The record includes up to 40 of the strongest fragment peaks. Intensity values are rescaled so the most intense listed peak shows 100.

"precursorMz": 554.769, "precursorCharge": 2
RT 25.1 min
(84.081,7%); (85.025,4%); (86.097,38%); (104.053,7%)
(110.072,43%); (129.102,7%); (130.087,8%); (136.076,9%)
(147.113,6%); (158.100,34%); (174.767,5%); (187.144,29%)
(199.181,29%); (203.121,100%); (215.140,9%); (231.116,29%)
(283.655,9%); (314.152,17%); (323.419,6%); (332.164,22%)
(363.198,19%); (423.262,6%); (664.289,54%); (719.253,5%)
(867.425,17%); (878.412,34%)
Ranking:
1. MVTLGEDTSR: high, 90%
Modifications: none
Elemental formula: C44H77N13O18S
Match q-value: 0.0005
Order taken from the database: M1-V2, G5-D7, T8-R10
Annotated peaks:
* 86.097 = L/I immonium
* 104.053 = M immonium
* 187.144 = internal TL-CO
* 203.121 = a2
* 215.140 = internal TL
* 231.116 = b2
* 314.152 = b3-H2O
* 332.164 = b3
* 363.198 = y3
* 664.289 = y6

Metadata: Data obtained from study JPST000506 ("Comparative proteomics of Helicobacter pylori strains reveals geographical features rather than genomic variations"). Protease: trypsin.